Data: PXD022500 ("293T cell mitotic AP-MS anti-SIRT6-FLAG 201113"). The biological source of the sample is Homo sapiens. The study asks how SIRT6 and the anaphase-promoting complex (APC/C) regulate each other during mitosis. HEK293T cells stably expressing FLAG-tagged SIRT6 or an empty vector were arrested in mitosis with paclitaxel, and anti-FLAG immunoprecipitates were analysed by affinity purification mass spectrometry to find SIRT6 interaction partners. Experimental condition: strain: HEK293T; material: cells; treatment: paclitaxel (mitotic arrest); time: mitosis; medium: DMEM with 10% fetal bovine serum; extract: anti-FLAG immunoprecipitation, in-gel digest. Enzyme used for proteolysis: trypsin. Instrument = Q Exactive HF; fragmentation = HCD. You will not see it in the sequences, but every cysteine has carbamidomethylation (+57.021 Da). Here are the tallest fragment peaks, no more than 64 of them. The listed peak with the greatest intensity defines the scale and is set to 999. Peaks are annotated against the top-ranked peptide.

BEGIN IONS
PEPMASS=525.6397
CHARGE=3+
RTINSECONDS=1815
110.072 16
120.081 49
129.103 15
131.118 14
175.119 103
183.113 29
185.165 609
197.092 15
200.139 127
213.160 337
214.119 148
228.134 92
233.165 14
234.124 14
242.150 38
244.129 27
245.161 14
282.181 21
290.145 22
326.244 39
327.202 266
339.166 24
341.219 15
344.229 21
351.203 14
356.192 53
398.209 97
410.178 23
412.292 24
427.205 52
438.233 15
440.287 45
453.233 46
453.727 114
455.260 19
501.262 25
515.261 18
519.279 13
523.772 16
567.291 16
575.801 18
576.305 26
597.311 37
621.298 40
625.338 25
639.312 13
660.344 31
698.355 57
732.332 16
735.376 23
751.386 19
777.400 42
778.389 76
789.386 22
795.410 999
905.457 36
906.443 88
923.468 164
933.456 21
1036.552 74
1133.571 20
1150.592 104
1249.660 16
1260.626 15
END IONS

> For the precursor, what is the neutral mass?
The value is 1573.897 Da, the product of (m/z − 1.00728) and 3.

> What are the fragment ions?
175.12: y1 +R, 290.15: y2 +D, 427.21: y3 +H, 597.31: y4 +K(ac), 698.36: y5 +T, 795.41: y6 +P, 398.21: y6²⁺, 923.47: y7 +Q, 1036.55: y8 +L, 1150.59: y9 +N, 575.80: y9²⁺, 1249.66: y10 +V, 625.34: y10²⁺, 213.16: b2 +LV, 326.24: b3 +I, 410.18: y3-NH3, 777.40: y6-H2O, 778.39: y6-NH3, 905.46: y7-H2O, 906.44: y7-NH3, 453.23: y7-H2O²⁺, 453.73: y7-NH3²⁺, 1133.57: y9-NH3, 567.29: y9-NH3²⁺, 185.17: a2, 200.14: internal NL-CO, 214.12: internal VN, 228.13: internal NL, 242.15: internal LQ, 327.20: internal IVN, 356.19: internal NLQ, 440.29: internal IVNL, 455.26: internal VNLQ, 621.30: internal PTK(ac)HD, 110.07: imm(H)

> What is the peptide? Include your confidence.
LVIVNLQPTK(ac)HDR, probability 0.90

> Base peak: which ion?
m/z 795.410 represents y6, namely the last 6 residues (PTKHDR), charge 1+.

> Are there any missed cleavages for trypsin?
None.